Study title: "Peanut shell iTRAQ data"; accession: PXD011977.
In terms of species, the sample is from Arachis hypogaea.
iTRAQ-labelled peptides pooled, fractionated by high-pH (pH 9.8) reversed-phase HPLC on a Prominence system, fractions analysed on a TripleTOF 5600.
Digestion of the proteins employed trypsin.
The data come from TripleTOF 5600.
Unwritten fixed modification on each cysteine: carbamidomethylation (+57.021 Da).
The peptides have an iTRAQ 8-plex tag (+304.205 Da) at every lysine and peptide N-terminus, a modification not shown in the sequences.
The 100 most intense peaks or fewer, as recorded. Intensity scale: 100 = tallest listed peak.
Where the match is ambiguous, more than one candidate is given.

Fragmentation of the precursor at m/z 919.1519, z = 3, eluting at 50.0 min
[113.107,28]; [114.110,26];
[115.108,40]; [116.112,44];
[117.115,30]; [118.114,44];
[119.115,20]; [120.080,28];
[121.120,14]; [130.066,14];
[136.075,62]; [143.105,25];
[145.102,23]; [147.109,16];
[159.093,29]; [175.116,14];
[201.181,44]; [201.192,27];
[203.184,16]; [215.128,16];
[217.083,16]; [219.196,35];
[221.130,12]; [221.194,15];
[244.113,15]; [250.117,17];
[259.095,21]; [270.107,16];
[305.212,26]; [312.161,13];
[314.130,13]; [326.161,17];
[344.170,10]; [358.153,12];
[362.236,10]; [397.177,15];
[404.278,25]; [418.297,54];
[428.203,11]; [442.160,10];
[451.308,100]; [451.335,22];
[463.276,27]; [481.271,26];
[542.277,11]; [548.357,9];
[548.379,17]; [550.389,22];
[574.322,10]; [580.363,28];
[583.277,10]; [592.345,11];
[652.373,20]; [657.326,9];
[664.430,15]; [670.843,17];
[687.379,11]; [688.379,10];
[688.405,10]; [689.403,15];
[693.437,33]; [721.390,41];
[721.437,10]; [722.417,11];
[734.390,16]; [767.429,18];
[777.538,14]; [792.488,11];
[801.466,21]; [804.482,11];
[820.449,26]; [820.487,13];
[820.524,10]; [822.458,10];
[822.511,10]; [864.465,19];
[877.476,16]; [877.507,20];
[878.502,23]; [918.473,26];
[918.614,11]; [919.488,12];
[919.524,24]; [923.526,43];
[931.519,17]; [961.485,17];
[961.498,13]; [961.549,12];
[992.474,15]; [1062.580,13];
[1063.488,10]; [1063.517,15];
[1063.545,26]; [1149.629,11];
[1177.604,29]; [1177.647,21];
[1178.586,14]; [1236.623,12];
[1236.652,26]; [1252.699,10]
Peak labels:
| m/z | ion |
|---|---|
| 580.363 | y2 +EK |
| 693.437 | y3 +L |
| 923.526 | y5 +TE |
| 1252.699 | y8 +DTI |
| 418.297 | b1 +L |
| 721.390 | b4 +SSE |
| 820.487 | b5 +V |
| 877.507 | b6 +G |
| 1177.604 | b8 +WN |
| 804.482 | y4-H2O |
| 1149.629 | a8 |
| 358.153 | int GWN |
| 442.160 | int YYD |
| 136.075 | imm Y |
| 159.093 | imm W |
| 305.212 | whole tag |
| 113.107 | reporter ion |
| 114.110 | reporter ion |
| 115.108 | reporter ion |
| 116.112 | reporter ion |
| 117.115 | reporter ion |
| 118.114 | reporter ion |
| 119.115 | reporter ion |
| 121.120 | reporter ion |
Likeliest peptide: LSSEVGWNYYDTITELEK 99%
Explained intensity: 33%
Backbone bonds with an ion: 9 of 17
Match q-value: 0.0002